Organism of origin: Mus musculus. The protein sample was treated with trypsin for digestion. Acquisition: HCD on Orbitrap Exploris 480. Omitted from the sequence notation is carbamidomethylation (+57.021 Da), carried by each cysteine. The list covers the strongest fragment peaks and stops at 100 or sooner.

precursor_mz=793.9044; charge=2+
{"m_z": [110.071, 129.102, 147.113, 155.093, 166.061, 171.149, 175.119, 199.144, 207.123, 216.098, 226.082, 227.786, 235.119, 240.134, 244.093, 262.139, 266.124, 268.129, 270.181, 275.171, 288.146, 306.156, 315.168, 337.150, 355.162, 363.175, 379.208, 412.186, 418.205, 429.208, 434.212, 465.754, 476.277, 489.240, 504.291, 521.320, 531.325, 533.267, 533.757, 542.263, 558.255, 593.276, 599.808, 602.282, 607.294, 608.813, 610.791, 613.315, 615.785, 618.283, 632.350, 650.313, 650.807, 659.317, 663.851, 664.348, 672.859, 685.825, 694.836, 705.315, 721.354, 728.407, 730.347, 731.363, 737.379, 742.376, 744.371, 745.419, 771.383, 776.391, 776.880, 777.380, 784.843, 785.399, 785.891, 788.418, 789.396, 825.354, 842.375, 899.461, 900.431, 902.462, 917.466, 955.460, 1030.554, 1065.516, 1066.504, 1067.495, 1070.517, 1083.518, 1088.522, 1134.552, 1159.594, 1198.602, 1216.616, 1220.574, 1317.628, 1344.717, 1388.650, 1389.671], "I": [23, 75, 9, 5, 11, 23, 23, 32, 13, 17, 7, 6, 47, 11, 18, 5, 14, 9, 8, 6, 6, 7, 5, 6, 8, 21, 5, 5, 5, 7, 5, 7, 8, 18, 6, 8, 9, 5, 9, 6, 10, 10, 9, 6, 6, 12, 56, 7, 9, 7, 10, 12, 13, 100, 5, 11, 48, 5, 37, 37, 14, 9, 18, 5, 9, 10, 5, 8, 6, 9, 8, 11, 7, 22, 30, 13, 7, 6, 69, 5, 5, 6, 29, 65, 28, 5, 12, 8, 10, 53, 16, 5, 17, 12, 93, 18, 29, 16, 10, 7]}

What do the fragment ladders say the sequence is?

A precursor at m/z 793.9044 with charge 2+ means a neutral mass of 1585.794 Da.

Reading the y ions from the C-terminus, with water plus a proton (19.018) as the start:
y1 175.119: +156.101 = R
y3 418.205: +243.086 = possibly D + Q, or E + N, or G + W
y4 489.240: +71.035 = A
y5 618.283: +129.043 = E
y6 705.315: +87.032 = S
y7 842.375: +137.060 = H
y8 955.460: +113.085 = L/I
y9 1083.518: +128.058 = Q
y10 1220.574: +137.056 = H
y11 1317.628: +97.054 = P
How far from the last y ion to MH+? 269.17 = possibly L/I + R

b-ion series, N-terminus onward, starting at 1.007 (a proton):
b2 199.144: +198.137 = possibly V + V
b3 270.181: +71.037 = A
b5 504.291: +234.110 = possibly A + Y, or F + S, or H + P
b6 632.350: +128.059 = Q

Sequence with mass gaps: [gap 198.137]APHQLHSEA[gap 243.086]R. Leu and Ile weigh the same, so both are written L.

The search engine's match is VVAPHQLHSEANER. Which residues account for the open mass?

VV weighs 198.137, for the gap of 198.137.
NE weighs 243.086, for the gap of 243.086.
Its calculated mass is 1585.796 Da, and the precursor gives 1585.794.

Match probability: 0.99
Fragment matches: 110.071 H immonium, 171.149 a2, 175.119 y1, 199.144 b2, 207.123 internal-PH-CO, 216.098 internal-NE-CO, 226.082 internal-NE-H2O, 235.119 internal-PH, 244.093 internal-NE, 266.124 internal-HQ, 270.181 b3, 306.156 internal-APH, 363.175 internal-PHQ, 379.208 internal-HQL, 418.205 y3, 434.212 internal-APHQ, 489.240 y4, 504.291 b5, 542.263 y9++, 602.282 y10-NH3++, 610.791 y10++, 613.315 internal-PHQLH, 618.283 y5, 632.350 b6, 650.313 y11-H2O++, 650.807 y11-NH3++, 659.317 y11++, 685.825 y12-H2O++, 694.836 y12++, 705.315 y6, 728.407 b7-NH3, 744.371 y13++, 785.399 precursor-NH3++, 825.354 y7-NH3, 842.375 y7, 955.460 y8, 1083.518 y9, 1220.574 y10, 1317.628 y11